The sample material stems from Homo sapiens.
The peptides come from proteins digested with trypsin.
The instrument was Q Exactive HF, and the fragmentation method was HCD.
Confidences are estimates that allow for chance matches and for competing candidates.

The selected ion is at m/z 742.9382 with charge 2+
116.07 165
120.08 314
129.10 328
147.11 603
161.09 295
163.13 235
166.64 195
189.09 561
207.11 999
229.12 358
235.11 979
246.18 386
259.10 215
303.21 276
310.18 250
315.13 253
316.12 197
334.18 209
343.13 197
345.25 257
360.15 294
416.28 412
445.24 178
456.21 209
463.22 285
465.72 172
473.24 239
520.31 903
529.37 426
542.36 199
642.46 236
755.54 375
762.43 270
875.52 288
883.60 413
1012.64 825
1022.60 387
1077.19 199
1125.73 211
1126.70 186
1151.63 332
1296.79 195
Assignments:
y9	1012.64
y1	147.11
b2	189.09
y5	529.37
y8	883.60
y4	416.28
y2	246.18
y7	755.54
y1-H2O	129.10
a2	161.09
b4	360.15
y3	345.25
b5	473.24
y6	642.46
internal SGN	259.10
y10	1125.73
b5-NH3	456.21
b4-NH3	343.13
y12	1296.79
a5	445.24
Possible sequences:
  TSGNLEQLLLAVVK (99%)
Mods: none
Calculated mass: 1483.8610 Da
Precursor error: +0.6 ppm
Intensity explained: 47%
From protein: Annexin A5 (ANXA5, P08758)
Taxon: Homo sapiens
Precursor neutral mass: 1483.862 Da